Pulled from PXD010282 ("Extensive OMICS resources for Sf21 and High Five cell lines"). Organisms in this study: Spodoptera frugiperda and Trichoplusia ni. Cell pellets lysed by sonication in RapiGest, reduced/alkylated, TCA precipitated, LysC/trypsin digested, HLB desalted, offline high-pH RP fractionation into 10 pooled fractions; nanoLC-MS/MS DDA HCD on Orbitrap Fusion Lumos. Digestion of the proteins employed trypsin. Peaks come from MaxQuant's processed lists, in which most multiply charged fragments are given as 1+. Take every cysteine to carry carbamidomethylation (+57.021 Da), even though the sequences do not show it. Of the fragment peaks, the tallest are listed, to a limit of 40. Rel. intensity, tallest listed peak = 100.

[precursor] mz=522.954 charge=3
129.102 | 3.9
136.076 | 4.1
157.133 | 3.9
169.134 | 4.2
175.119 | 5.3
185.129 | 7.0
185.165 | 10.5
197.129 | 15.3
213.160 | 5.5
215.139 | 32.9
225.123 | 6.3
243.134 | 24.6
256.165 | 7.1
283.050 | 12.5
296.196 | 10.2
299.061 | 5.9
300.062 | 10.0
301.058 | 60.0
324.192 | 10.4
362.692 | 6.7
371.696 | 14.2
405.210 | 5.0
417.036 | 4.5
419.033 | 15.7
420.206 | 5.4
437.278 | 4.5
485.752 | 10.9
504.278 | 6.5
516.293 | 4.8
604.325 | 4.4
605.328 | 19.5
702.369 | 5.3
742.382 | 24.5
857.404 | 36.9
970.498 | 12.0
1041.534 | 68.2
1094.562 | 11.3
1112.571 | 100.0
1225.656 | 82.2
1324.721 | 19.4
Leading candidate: ELVLAALDHTVTER (confident)
Modified residues: none; Elemental formula: C68H115N19O23; Calculated monoisotopic mass: 1565.8413 Da; Share of listed intensity explained: 72%; Protein match: DNA-directed RNA polymerase III subunit RPC3 (LOC113500070, A0A7E5W8K4); Residues: 318-331; Organism: Trichoplusia ni; Neutral mass: 1565.840 Da; Order not fixed by the main ion series: E1-L2, L7-D8, T12-E13
Marked peaks: 175.119 (y1) | 405.210 (y3) | 504.278 (y4) | 605.328 (y5) | 742.382 (y6) | 371.696 (y6++) | 970.498 (y8) | 485.752 (y8++) | 1041.534 (y9) | 1112.571 (y10) | 1225.656 (y11) | 1324.721 (y12) | 243.134 (b2) | 362.692 (y6-H2O++) | 420.206 (y7-H2O++) | 1094.562 (y10-H2O) | 604.325 (y11-H2O++) | 225.123 (b2-H2O) | 324.192 (b3-H2O) | 437.278 (b4-H2O) | 215.139 (a2) | 157.133 (internal-LA-CO) | 185.129 (internal-LA) | 185.165 (internal-LV-CO) | 213.160 (internal-LV) | 256.165 (internal-LAA)